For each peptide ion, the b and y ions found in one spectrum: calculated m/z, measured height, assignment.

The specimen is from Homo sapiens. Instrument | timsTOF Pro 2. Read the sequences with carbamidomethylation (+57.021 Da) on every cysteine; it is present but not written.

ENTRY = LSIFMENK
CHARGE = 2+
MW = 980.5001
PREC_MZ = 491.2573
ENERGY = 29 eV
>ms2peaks
261.156=100 = y2; 390.198=63 = y3;
521.239=35 = y4; 668.307=43 = y5;
781.391=31 = y6; 868.423=43 = y7
END

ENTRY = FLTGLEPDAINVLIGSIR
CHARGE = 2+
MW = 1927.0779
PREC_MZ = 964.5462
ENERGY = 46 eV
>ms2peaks
288.203=43 = y2; 362.207=49 = b3;
375.235=59 = y3; 419.229=100 = b4;
432.257=47 = y4; 532.313=44 = b5;
545.341=46 = y5; 658.425=32 = y6;
661.356=54 = b6; 758.408=42 = b7;
871.536=32 = y8; 873.435=30 = b8;
944.472=42 = b9; 984.620=21 = y9;
1055.657=19 = y10; 1170.684=32 = y11;
1267.737=34 = y12; 1383.752=9 = b13;
1396.779=47 = y13
END

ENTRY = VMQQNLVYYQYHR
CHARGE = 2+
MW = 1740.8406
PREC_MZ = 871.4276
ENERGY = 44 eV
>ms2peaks
359.175=54 = b3; 475.241=56 = y3;
601.276=58 = b5; 603.300=65 = y4;
714.360=70 = b6; 766.363=100 = y5;
813.429=61 = b7; 929.426=63 = y6;
1028.495=40 = y7; 1141.579=31 = y8;
1255.622=34 = y9; 1383.680=7 = y10
END

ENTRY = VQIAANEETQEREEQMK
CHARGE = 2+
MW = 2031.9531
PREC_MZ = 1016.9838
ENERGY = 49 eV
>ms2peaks
278.153=27 = y2; 341.218=70 = b3;
406.212=93 = y3; 412.255=83 = b4;
483.293=100 = b5; 535.254=52 = y4;
664.297=28 = y5; 949.441=46 = y7;
1077.499=82 = y8; 1178.547=38 = y9;
1307.590=39 = y10; 1550.675=25 = y12
END

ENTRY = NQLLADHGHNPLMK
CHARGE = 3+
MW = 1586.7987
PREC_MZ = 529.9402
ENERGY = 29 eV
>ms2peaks
488.290=92 = y4; 524.753=85 = y9++;
560.272=100 = y10++; 599.292=80 = b11++;
616.814=91 = y11++; 673.356=65 = y12++;
796.413=41 = y7; 933.472=63 = y8;
1048.499=44 = y9; 1100.523=80 = b10;
1119.536=67 = y10
END

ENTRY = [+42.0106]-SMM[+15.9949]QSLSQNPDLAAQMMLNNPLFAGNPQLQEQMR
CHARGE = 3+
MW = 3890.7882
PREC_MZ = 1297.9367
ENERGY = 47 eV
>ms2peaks
434.218=79 = y3; 515.261=36 = y8++;
563.261=39 = y4; 691.319=48 = y5;
804.403=62 = y6; 814.914=15 = y14++;
871.936=41 = y15++; 932.462=45 = y7;
985.499=85 = y17++; 1029.515=30 = y8;
1143.557=23 = y9; 1180.569=100 = y20++;
1200.579=60 = y10; 1271.616=37 = y11
END

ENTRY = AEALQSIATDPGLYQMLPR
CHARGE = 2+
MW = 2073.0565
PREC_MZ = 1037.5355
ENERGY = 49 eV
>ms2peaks
385.208=81 = b4; 513.267=62 = b5;
600.299=69 = b6; 713.383=42 = b7;
784.420=47 = b8; 885.468=70 = b9;
977.524=37 = y8; 1074.576=100 = y9;
1189.603=77 = y10; 1290.651=34 = y11;
1361.688=68 = y12; 1474.772=20 = y13
END